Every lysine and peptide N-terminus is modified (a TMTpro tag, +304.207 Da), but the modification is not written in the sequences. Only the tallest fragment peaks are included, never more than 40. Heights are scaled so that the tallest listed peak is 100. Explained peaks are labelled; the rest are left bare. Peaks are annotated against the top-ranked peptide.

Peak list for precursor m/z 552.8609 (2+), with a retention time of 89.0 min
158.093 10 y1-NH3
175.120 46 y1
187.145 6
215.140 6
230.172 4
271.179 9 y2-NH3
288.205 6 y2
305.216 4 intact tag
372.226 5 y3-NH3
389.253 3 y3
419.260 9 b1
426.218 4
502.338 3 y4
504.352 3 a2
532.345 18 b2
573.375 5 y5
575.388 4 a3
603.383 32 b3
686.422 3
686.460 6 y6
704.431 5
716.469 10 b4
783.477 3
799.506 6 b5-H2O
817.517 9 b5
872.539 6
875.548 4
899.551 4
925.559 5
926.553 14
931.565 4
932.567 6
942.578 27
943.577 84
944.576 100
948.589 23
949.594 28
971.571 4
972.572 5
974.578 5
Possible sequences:
#1 NLAITLR: secure, 99%
Intensity explained: 35%
Bond coverage: 6 of 6
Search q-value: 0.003
Order taken from the database: none

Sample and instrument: Species: Mus musculus. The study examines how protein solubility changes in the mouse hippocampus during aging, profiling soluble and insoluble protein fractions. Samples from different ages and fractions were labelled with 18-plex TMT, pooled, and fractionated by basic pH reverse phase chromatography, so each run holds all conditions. Digestion protease: trypsin. Precursors were fragmented using HCD; instrument: Orbitrap Exploris 480.